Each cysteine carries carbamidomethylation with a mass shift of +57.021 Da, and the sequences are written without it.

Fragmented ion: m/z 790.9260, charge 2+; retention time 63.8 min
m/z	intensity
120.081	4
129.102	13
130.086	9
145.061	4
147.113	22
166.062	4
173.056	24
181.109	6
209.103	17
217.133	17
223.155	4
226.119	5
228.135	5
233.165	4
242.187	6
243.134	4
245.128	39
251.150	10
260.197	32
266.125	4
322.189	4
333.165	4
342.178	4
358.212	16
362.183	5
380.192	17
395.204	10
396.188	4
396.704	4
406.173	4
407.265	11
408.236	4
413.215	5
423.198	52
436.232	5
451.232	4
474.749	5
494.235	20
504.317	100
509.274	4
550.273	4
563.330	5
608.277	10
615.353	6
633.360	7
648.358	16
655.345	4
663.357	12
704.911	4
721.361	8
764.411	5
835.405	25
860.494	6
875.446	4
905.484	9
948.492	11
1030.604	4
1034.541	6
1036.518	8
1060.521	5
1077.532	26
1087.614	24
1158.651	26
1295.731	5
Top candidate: [+43.0058]-EIHAGGLNLEPFLK - 99%
Mods: carbamylation on the N-terminus; Precursor error: +1.0 ppm; Matched intensity: 80%; From protein: Monocyte differentiation antigen CD14 (CD14, P08571); Organism: Homo sapiens; Precursor neutral mass: 1579.837 Da; Residues the ladder does not order: none
Fragment matches:
y4+ 504.317
b3+ 423.198
internal PF 245.128
y2+ 260.197
y11+ 1158.651
b10+ 1077.532
b8+ 835.405
b1+ 173.056
y10+ 1087.614
y1+ 147.113
b4+ 494.235
internal PF-CO 217.133
internal HA 209.103
internal PFL 358.212
y12++ 648.358
y1-H2O+ 129.102
b9+ 948.492
y3+ 407.265
internal IH 251.150
b6+ 608.277
a3+ 395.204
y1-NH3+ 130.086
b7+ 721.361
y5+ 633.360
y2-H2O+ 242.187
y7+ 860.494
y5-H2O+ 615.353
internal HA-CO 181.109
b9++ 474.749
internal LN 228.135
internal GGLN 342.178
internal IHA 322.189
internal IH-CO 223.155
imm F 120.081
a1+ 145.061
internal LE 243.134
internal HAG 266.125

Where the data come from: Source organism: Homo sapiens. Conditions of this sample: clinical group: histologically normal; time: adult; material: monocytes; extract: basic reversed-phase peptide fractionation; method: basic reversed-phase fractionation, LTQ Orbitrap Elite; fraction: 20. Frag. method: HCD.